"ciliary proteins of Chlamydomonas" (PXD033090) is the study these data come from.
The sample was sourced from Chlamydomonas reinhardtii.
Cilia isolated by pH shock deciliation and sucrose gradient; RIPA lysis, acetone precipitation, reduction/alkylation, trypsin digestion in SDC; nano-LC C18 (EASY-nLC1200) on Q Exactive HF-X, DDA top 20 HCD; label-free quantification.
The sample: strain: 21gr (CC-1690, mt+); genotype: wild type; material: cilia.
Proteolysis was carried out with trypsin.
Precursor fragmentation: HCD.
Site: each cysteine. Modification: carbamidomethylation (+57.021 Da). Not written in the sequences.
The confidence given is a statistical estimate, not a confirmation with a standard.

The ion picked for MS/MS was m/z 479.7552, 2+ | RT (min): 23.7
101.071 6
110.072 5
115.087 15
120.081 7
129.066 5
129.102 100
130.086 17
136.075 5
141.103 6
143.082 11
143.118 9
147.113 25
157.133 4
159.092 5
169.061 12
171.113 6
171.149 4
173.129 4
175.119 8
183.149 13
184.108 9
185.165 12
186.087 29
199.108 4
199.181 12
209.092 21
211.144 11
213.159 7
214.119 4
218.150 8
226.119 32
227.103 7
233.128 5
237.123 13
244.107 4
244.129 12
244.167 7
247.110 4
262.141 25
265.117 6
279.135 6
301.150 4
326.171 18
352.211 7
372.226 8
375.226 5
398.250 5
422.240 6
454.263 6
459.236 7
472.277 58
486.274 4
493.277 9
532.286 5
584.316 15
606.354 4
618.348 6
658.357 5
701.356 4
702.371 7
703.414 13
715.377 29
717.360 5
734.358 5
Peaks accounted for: 147.113 = y1; 262.141 = y2; 375.226 = y3; 472.277 = y4; 658.357 = y5; 715.377 = y6; 422.240 = y7²⁺; 244.129 = b2; 301.150 = b3; 129.102 = y1-H2O; 130.086 = y1-NH3; 454.263 = y4-H2O; 226.119 = b2-H2O; 227.103 = b2-NH3; 326.171 = PLD internal; 159.092 = W immonium
Best match: DKGWPLDK, probability 99%
Modified residues: none
Elemental formula: C44H67N11O13
Calculated mass: 957.4920 Da
Error: +4.0 ppm
Share of listed intensity explained: 48%
Bond coverage: 7 of 7
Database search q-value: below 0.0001
Neutral mass: 957.496 Da